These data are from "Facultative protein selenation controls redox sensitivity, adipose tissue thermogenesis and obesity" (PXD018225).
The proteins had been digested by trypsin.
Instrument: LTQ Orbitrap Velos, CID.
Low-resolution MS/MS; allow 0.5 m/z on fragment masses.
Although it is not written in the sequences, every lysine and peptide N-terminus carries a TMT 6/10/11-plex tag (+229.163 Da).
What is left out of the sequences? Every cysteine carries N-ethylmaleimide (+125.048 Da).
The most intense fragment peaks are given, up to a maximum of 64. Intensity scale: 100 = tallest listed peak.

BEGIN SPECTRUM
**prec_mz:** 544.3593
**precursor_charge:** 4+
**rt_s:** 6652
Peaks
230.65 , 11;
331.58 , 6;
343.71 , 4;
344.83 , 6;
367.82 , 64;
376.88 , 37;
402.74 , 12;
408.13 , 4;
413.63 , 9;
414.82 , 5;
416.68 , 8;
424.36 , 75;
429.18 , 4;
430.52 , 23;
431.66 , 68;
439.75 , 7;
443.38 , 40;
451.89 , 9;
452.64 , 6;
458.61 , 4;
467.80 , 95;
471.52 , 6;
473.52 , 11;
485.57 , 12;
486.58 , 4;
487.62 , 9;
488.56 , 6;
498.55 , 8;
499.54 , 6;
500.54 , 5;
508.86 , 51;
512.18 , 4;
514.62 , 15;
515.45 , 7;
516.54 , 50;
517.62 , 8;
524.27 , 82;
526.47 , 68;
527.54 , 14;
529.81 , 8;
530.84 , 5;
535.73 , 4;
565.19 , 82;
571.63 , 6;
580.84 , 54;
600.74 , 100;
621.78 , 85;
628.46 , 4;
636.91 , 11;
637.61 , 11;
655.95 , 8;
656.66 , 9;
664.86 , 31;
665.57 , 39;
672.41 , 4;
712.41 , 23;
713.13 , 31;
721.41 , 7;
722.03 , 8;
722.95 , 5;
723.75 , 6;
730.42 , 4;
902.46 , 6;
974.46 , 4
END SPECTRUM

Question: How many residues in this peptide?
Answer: The peptide is 14 residues long.

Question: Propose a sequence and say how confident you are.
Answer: {"TTQGLTALLLSLKK": "very likely, 95%"}

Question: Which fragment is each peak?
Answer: 636.91 = y7^2, 672.41 = y8^2, 730.42 = b5, 902.46 = b7, 451.89 = b7^2, 565.19 = b9^2, 621.78 = b10^2, 664.86 = b11^2, 721.41 = b12^2, 712.41 = b5-H2O or b12-H2O^2